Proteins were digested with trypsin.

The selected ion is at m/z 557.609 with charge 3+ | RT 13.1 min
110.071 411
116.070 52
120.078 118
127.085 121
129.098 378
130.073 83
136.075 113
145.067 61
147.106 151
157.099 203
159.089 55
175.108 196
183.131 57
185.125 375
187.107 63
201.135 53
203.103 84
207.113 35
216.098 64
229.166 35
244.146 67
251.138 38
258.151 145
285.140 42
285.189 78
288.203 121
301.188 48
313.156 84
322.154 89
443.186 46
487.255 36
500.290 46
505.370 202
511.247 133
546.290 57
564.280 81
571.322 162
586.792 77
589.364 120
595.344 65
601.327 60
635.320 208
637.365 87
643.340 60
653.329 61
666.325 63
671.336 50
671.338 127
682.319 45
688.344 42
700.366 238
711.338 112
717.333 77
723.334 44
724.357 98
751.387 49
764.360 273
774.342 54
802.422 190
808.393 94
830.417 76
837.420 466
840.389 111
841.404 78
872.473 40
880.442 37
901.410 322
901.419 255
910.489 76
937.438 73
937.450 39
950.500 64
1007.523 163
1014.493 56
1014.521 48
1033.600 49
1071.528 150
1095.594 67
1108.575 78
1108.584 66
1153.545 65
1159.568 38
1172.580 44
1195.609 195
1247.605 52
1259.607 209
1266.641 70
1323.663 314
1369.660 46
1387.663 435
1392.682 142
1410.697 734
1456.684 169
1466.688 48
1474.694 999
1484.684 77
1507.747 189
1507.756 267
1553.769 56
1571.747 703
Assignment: VPSGASTGIHEALEM[+15.9949]R
Confidence in the match: 99%
Mods: oxidation on M15; Calculated mass: 1669.8094 Da; Intensity explained: 51%; Bonds covered: 12 of 15; Neutral mass: 1669.805 Da; Peptide ends: one end was not made by the enzyme
Annotated peaks:
1474.69	y14
1410.70	y14-64
1571.75	y15
837.42	y7-64
1387.66	y13
110.07	Imm-H
1323.66	y13-64
764.36	y6
901.42	y7
700.37	y6-64
1259.61	y11
635.32	y5
1195.61	y11-64
1507.75	y15-64
1456.68	y14-18
1007.52	y9-64
571.32	y5-64
1071.53	y9
322.15	y2
564.28	y4
1108.58	y10-64
586.79	y10^2
1266.64	y12-64
216.10	SGA internal
950.50	y8-64
666.33	b14-18^2
1014.49	y8
1369.66	y13-18
1172.58	y10